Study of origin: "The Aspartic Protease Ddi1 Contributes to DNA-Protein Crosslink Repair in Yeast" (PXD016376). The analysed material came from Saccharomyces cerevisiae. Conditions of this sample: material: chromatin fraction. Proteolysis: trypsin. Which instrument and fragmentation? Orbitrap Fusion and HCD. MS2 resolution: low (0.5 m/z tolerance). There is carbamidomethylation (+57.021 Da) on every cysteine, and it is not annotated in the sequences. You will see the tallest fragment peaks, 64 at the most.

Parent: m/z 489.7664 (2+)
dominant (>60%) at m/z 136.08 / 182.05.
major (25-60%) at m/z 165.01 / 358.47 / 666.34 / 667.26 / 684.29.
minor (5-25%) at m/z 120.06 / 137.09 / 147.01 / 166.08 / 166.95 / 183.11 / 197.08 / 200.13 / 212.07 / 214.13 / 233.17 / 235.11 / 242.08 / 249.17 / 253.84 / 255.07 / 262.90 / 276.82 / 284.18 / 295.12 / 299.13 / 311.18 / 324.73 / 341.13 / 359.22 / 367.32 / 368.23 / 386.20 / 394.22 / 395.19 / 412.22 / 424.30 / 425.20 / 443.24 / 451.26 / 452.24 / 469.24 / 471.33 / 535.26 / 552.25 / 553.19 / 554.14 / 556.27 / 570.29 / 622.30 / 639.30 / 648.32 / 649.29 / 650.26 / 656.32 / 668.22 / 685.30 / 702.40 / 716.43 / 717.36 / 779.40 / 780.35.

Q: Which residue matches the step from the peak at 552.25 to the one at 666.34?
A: The residue matching the gap of 114.09 is asparagine (N), residue mass 114.04.

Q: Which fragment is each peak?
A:
666.34	y5
649.29	y5-NH3
276.82	y4²⁺
552.25	y4
295.12	b3-H2O
535.26	y4-NH3
214.13	a2
556.27	b5
242.08	b2
147.01	y1
648.32	y5-H2O
120.06	immonium F

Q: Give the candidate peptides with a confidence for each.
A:
1) IKANEFEK (90%)

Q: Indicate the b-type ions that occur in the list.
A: b2 and b5.

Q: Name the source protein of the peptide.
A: Glutamyl-tRNA(Gln) amidotransferase subunit B, mitochondrial (PET112, P33893), residues 524 to 531.